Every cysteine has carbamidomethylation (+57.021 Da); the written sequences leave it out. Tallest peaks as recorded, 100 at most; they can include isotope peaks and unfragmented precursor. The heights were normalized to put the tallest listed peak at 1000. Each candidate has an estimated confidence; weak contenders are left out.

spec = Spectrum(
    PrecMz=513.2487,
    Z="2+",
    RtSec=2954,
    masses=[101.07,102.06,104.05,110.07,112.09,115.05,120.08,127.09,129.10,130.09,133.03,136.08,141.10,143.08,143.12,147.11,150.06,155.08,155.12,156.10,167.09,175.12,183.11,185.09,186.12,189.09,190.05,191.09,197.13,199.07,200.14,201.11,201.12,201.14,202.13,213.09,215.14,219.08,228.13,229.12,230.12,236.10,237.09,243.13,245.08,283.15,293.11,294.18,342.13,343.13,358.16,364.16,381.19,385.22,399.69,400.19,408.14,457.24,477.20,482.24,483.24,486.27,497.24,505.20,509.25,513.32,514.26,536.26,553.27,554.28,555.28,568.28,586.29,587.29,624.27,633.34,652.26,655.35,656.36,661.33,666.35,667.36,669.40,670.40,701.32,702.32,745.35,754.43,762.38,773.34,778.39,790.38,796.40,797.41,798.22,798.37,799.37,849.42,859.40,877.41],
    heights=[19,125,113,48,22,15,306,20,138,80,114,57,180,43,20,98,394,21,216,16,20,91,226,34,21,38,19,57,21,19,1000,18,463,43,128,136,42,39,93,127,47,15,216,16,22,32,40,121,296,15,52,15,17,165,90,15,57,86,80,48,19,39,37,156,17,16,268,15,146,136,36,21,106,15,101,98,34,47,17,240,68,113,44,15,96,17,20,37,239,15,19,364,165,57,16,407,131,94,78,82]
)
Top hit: NIPDEYFK 99%
PTMs: none
Precursor error: -3.6 ppm
Bonds covered: 6 of 7
Protein match: Lumican (LUM, P51884)
Position in protein: 219-226
Protein's organism: Homo sapiens
Precursor neutral mass: 1024.483 Da
Assignments: 102.06 (Imm-E), 120.08 (Imm-F), 129.10 (y1-18), 130.09 (y1-17), 136.08 (Imm-Y), 147.11 (y1), 200.14 (a2), 201.14 (a2 13C), 228.13 (b2), 294.18 (y2), 342.13 (internal PDE), 343.13 (internal PDE 13C), 399.69 (y6^2), 400.19 (y6^2 13C), 408.14 (internal DEY), 457.24 (y3), 505.20 (internal PDEY), 568.28 (y4-18), 586.29 (y4), 587.29 (y4 13C), 652.26 (internal PDEYF), 701.32 (y5), 702.32 (y5 13C), 798.37 (y6), 799.37 (y6 13C)

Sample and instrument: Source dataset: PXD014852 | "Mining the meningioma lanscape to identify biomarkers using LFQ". Species of origin: Homo sapiens. Label-free global proteomics of surgically resected meningioma tissue and non-tumor controls (dura and arachnoid mater) from individual patients, analysed by WHO grade and radiological parameters to find prognostic markers. This deposit contains a single run from a meningioma tissue sample. Recorded for this sample: material: brain tumor tissue; clinical group: meningioma. Protein digestion was performed with trypsin. Spectra were recorded on Q Exactive using HCD fragmentation.